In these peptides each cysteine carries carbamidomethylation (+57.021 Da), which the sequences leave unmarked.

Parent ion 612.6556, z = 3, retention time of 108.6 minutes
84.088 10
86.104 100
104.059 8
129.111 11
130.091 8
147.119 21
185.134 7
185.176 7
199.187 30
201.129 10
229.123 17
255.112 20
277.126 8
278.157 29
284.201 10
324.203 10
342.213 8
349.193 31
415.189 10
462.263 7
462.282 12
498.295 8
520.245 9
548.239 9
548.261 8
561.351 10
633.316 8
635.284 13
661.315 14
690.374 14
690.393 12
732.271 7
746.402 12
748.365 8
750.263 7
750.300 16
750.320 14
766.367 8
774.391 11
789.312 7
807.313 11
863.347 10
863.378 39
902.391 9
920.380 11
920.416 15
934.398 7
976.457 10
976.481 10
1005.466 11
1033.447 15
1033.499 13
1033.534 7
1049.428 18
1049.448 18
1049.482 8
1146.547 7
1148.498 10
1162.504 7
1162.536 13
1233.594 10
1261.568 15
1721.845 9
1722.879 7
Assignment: IIDRFESN[Deamidated]GLEVIAMK
P(correct): 95%
Other candidates: none in contention
Formula: C81H134N20O26S | Calculated monoisotopic mass: 1834.9499 Da | Precursor error: -2.7 ppm | Backbone bonds with an ion: 12 of 15 | Protein match: Nucleoside diphosphate kinase (ndk, A0A3S3CJ94) | Protein positions: 22-37 | Residues the ladder does not order: I2-D3, F5-E6, S7-N8
Ion assignments: y1 147.119, y2 278.157, y3 349.193, y4 462.282, y5 561.351, y6 690.393, y15 1722.879, b3 342.213, b4 498.295, b6 774.391, b8 976.481, b9 1033.499, b10 1146.547, y1-17 130.091, y12-17^2 661.315, b3-18 324.203, a2 199.187, int. VIA 284.201, int. N[Deamidated]GLE 415.189, immonium R 129.111

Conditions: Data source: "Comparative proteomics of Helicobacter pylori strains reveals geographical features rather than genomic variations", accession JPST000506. Experimental condition: organism: Helicobacter pylori. The peptides come from proteins digested with trypsin.